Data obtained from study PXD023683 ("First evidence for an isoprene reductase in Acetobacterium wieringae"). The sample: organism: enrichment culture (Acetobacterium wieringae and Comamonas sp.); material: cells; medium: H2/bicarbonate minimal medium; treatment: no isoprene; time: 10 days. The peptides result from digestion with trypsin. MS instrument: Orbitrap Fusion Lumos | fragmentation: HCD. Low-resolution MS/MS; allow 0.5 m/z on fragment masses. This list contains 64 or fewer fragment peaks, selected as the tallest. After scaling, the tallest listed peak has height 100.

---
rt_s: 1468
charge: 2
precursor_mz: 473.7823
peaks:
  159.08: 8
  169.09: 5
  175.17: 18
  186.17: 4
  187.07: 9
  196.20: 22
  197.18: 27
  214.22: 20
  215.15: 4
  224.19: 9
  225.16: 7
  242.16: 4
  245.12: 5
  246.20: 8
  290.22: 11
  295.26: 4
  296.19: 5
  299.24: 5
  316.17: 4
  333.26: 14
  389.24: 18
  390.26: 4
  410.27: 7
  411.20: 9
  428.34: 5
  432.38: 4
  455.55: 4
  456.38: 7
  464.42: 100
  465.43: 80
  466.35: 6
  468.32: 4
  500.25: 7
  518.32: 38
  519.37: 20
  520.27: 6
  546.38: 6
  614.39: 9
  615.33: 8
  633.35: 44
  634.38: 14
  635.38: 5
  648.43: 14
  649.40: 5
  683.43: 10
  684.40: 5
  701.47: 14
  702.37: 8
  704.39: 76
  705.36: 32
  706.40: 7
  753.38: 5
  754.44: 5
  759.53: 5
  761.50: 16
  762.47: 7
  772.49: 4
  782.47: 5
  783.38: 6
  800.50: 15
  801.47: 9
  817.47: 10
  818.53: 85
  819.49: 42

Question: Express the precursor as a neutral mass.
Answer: That works out to 945.550 Da: (m/z − 1.00728) × 2.

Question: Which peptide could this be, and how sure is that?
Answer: KGLESVSVK
Chance of being right: 99%

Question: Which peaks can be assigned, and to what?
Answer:
m/z 169.09: b2-NH3+
m/z 186.17: b2+
m/z 246.20: y2+
m/z 299.24: b3+
m/z 333.26: y3+
m/z 410.27: b4-H2O+
m/z 411.20: b4-NH3+
m/z 428.34: b4+
m/z 432.38: y4+
m/z 464.42: prec-H2O++
m/z 519.37: y5+
m/z 520.27: y5+ isotope
m/z 614.39: b6+
m/z 648.43: y6+
m/z 649.40: y6+ isotope
m/z 683.43: b7-H2O+
m/z 701.47: b7+
m/z 702.37: b7+ isotope
m/z 761.50: y7+
m/z 762.47: y7+ isotope
m/z 772.49: a8+
m/z 782.47: b8-H2O+
m/z 783.38: b8-NH3+
m/z 800.50: b8+
m/z 818.53: y8+
m/z 819.49: y8+ isotope

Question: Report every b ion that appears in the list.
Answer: b2, b3, b4, b6, b7 and b8.

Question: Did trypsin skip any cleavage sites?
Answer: 1 in total, after K1.

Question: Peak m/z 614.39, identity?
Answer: The annotation at m/z 614.39 is b6+, which stands for the first 6 residues (KGLESV), charge 1+.

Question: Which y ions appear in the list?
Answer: y2, y3, y4, y5, y6, y7 and y8.